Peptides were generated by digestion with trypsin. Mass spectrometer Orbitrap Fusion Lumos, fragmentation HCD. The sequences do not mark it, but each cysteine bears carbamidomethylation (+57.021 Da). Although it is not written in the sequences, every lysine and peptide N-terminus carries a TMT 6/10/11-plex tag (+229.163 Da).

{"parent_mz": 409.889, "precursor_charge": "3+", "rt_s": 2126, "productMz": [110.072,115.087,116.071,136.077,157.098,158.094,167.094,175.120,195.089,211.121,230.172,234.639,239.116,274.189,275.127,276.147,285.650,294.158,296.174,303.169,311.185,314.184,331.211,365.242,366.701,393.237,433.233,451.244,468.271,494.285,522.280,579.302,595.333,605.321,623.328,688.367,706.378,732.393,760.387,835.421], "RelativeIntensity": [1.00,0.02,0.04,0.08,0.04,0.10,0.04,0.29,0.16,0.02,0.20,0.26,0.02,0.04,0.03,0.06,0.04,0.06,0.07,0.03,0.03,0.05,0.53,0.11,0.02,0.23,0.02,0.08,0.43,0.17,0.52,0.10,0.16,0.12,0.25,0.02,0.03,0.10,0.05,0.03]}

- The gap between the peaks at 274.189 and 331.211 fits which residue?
  Subtraction gives 57.022, which matches the residue mass of glycine (G) (57.021).

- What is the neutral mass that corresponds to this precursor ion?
  Computed: 1226.645 Da. Method: (m/z − 1.00728) × 3.

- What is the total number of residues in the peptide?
  8 amino acid residues.

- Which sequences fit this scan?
  #1 YETHHGVR	99%

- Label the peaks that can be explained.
  110.072 → imm(H)
331.211 → y3
522.280 → b2
468.271 → y4
175.120 → y1
234.639 → y4++
623.328 → b3
393.237 → b1
230.172 → whole tag
494.285 → a2
595.333 → a3
195.089 → int(HG)
365.242 → a1
158.094 → y1-NH3
732.393 → a4
136.077 → imm(Y)
451.244 → y4-NH3
294.158 → int(HGV)
760.387 → b4
314.184 → y3-NH3
167.094 → int(HG-CO)
274.189 → y2
157.098 → int(GV)
706.378 → y6
835.421 → y7
275.127 → int(HH)
303.169 → y5++
211.121 → int(TH-CO)
239.116 → int(TH)
688.367 → y6-H2O

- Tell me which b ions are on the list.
  b1, b2, b3 and b4.